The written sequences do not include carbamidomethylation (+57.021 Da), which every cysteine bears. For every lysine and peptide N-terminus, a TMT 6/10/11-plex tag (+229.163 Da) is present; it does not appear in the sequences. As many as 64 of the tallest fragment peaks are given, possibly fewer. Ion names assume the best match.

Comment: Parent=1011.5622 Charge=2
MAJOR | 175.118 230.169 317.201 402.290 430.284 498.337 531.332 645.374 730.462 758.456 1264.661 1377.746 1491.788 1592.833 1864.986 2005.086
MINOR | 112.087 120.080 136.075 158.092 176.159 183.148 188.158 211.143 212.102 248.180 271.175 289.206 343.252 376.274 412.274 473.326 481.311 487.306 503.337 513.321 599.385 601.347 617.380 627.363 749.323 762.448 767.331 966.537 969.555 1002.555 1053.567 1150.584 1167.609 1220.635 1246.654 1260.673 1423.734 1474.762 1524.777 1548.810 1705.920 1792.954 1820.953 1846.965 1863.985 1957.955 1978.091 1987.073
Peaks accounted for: [(175.12, "y1 +R"), (498.34, "y4 +PLL"), (599.39, "y5 +T"), (762.45, "y6 +Y"), (966.54, "y8 +GF"), (1053.57, "y9 +S"), (1167.61, "y10 +N"), (1264.66, "y11 +P"), (1377.75, "y12 +I"), (1491.79, "y13 +N"), (1592.83, "y14 +T"), (1705.92, "y15 +I"), (317.20, "b1 +S"), (430.28, "b2 +I"), (531.33, "b3 +T"), (645.37, "b4 +N"), (758.46, "b5 +I"), (969.56, "b7 +PN"), (1260.67, "b10 +SGF"), (1423.73, "b11 +Y"), (1524.78, "b12 +T"), (158.09, "y1-NH3"), (271.18, "y2-NH3"), (481.31, "y4-NH3"), (1150.58, "y10-NH3"), (1246.65, "y11-H2O"), (1474.76, "y13-NH3"), (412.27, "b2-H2O"), (513.32, "b3-H2O"), (627.36, "b4-H2O"), (289.21, "a1"), (402.29, "a2"), (503.34, "a3"), (617.38, "a4"), (730.46, "a5"), (1002.56, "precursor-H2O(2+)"), (183.15, "int. IP-CO"), (211.14, "int. IP"), (212.10, "int. PN"), (112.09, "imm. R-NH3"), (120.08, "imm. F"), (136.08, "imm. Y"), (230.17, "whole tag")]
Best hit: SITNIPNSGFYTPLLR
Probability: 0.99
PTMs: only the fixed ones; Precursor mass error: -2.5 ppm; Explained intensity: 82%; Bond coverage: 12 of 15; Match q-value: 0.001; Protein's organism: Nematostella vectensis; Observed mass: 2021.110 Da; Termini: one end was not made by the enzyme; Residues the ladder does not order: G9-F10, P13-L15

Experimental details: The origin of the sample is Nematostella vectensis. Enzyme used for proteolysis: trypsin. The instrument was Q Exactive.